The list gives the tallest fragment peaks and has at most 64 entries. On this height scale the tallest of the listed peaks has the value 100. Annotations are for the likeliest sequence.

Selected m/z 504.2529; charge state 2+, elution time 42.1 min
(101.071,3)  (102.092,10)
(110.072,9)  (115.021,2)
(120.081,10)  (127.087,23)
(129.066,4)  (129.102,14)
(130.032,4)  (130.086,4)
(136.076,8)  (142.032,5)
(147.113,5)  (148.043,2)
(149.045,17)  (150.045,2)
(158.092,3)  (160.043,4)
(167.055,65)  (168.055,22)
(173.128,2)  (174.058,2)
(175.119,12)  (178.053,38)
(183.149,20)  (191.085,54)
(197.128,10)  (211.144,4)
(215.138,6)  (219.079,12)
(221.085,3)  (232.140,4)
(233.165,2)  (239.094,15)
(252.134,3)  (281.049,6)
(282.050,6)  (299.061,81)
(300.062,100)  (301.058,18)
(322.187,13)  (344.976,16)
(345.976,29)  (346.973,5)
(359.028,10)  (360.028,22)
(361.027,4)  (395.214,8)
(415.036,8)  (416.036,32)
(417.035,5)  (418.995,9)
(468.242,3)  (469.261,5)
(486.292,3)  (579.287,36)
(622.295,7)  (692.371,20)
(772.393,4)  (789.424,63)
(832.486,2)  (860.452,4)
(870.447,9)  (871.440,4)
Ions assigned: y1 175.12, y2 322.19, y5 579.29, y6 692.37, y7 789.42, y7^2 395.21, b2 219.08, y1-NH3 158.09, y7-NH3 772.39, b3-CH4SO 252.13, a2 191.09, PLGAE internal 468.24, imm(F) 120.08
Call: M[Oxidation]APLGAEFR
Match confidence: firm
Mods: oxidation on M1 | Chemical formula: C44H70N12O13S | Mass error: +0.6 ppm | Share of listed intensity explained: 26% | Bond coverage: 5 of 8 | Precursor neutral mass: 1006.491 Da | Stretches of unproven order: M1-A2, G5-E7

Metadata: organism=Sus scrofa domesticus. Conditions of this sample: strain: primary endometrial cells; material: extracellular vesicles from cell culture medium; medium: DMEM without fetal bovine serum. The protease here was trypsin. Mass spectrometer: Q Exactive.